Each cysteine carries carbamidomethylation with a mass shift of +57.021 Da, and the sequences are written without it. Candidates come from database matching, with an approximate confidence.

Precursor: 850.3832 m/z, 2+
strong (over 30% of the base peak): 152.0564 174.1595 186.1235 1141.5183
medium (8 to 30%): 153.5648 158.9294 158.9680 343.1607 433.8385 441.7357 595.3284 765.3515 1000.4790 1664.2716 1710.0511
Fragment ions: y6 = 765.3515 | y10 = 1141.5183 | b3 +NVE = 343.1607 | a2 = 186.1235
Peptide matches:
  NVESEAASFLDQM[Oxidation]SR	60%
Observed mass: 1698.752 Da

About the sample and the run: Sample: Caenorhabditis elegans. Sample details: material: whole worm lysate, RNA bait pulldown; time: gravid adult; medium: NGM plates with E. coli HB101. The peptides come from proteins digested with trypsin. Analysis was carried out on Q Exactive. Fragments with a clear isotope pattern were recalculated as singly charged ions.